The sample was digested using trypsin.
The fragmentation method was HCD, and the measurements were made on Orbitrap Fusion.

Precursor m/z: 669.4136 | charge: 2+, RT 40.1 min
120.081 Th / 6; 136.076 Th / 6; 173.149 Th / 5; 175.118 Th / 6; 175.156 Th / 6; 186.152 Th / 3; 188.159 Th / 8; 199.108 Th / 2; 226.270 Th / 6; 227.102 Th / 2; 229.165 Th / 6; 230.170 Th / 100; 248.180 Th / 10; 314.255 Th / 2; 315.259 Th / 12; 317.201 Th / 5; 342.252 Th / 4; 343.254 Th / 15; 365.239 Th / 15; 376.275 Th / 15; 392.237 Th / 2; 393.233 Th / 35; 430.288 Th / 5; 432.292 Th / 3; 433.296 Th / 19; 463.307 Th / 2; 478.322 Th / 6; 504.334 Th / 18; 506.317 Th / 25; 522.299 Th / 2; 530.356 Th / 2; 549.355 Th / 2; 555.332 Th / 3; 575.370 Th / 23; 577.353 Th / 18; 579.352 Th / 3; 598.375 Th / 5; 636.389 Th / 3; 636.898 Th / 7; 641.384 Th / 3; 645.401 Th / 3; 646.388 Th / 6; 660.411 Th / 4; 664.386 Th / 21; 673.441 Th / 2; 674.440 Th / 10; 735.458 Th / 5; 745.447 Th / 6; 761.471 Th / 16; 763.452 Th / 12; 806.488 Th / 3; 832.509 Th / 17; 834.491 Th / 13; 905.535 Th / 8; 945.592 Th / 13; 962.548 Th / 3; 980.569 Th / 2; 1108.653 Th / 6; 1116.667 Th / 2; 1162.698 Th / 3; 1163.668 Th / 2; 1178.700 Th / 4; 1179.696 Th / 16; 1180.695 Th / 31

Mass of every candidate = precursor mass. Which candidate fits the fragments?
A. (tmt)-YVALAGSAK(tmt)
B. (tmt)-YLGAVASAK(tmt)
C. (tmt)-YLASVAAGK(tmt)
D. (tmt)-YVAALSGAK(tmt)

C, peptide (tmt)-YLASVAAGK(tmt). Ion types: b and y; matched: 4 for A, 6 for B, 16 for C and 6 for D.

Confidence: 99%
Identified fragments: whole tag 230.170, b1 393.233, b2 506.317, y4 575.370, b4 664.386, y2 433.296, y3 504.334, b3 577.353, y7 832.509, y6 761.471, y1 376.275, a1 365.239, y8 945.592, b6 834.491, b5 763.452, y5 674.440, b7 905.535, a2 478.322, b5-H2O 745.447, imm. Y 136.076, a5 735.458, p-H2O 2+ 660.411, b8 962.548, a4 636.389, a3 549.355